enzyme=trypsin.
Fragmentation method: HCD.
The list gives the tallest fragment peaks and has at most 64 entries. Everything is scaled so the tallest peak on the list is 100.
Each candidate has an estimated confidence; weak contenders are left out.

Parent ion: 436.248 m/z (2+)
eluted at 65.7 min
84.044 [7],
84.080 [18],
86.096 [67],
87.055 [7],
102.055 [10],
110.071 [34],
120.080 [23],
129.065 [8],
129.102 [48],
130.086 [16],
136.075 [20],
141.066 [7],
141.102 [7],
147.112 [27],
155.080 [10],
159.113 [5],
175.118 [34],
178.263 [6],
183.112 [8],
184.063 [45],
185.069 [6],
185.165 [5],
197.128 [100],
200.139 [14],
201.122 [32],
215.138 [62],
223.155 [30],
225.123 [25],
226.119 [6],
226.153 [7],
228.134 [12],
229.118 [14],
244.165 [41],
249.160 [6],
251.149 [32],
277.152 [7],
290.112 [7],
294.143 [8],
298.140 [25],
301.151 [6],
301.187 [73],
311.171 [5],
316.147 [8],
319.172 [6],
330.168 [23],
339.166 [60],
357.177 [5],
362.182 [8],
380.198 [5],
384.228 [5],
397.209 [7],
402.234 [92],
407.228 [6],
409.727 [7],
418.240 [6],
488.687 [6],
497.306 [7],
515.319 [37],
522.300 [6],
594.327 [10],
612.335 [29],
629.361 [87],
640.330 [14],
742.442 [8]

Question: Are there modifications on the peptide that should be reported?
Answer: No modification to report.

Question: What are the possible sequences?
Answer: ELNLTGPK
Est. probability: 0.99

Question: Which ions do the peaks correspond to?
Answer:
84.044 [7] Imm-E-H2O,
84.080 [18] Imm-K-NH3,
86.096 [67] Imm-L/I,
87.055 [7] Imm-N,
102.055 [10] a1,
110.071 [34] unassigned,
120.080 [23] unassigned,
129.065 [8] unassigned,
129.102 [48] y1-H2O,
130.086 [16] y1-NH3,
136.075 [20] unassigned,
141.066 [7] unassigned,
141.102 [7] unassigned,
147.112 [27] y1,
155.080 [10] internal GP,
159.113 [5] unassigned,
175.118 [34] unassigned,
178.263 [6] unassigned,
183.112 [8] unassigned,
184.063 [45] unassigned,
185.069 [6] unassigned,
185.165 [5] unassigned,
197.128 [100] unassigned,
200.139 [14] internal LN-CO,
201.122 [32] unassigned,
215.138 [62] a2,
223.155 [30] unassigned,
225.123 [25] b2-H2O,
226.119 [6] unassigned,
226.153 [7] y2-H2O,
228.134 [12] internal LN,
229.118 [14] unassigned,
244.165 [41] y2,
249.160 [6] y5-H2O^2,
251.149 [32] unassigned,
277.152 [7] unassigned,
290.112 [7] unassigned,
294.143 [8] unassigned,
298.140 [25] unassigned,
301.151 [6] unassigned,
301.187 [73] y3,
311.171 [5] unassigned,
316.147 [8] unassigned,
319.172 [6] unassigned,
330.168 [23] unassigned,
339.166 [60] b3-H2O,
357.177 [5] b3,
362.182 [8] unassigned,
380.198 [5] unassigned,
384.228 [5] y4-H2O,
397.209 [7] unassigned,
402.234 [92] y4,
407.228 [6] unassigned,
409.727 [7] unassigned,
418.240 [6] unassigned,
488.687 [6] unassigned,
497.306 [7] y5-H2O,
515.319 [37] y5,
522.300 [6] unassigned,
594.327 [10] unassigned,
612.335 [29] y6-NH3,
629.361 [87] y6,
640.330 [14] unassigned,
742.442 [8] y7

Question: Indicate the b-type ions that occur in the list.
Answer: b3.

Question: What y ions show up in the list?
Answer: y1, y2, y3, y4, y5, y6 and y7.

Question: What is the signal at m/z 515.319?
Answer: m/z 515.319 corresponds to y5, i.e. the last 5 residues (LTGPK), charge 1+.

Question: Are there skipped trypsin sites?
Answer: Missed sites: 0.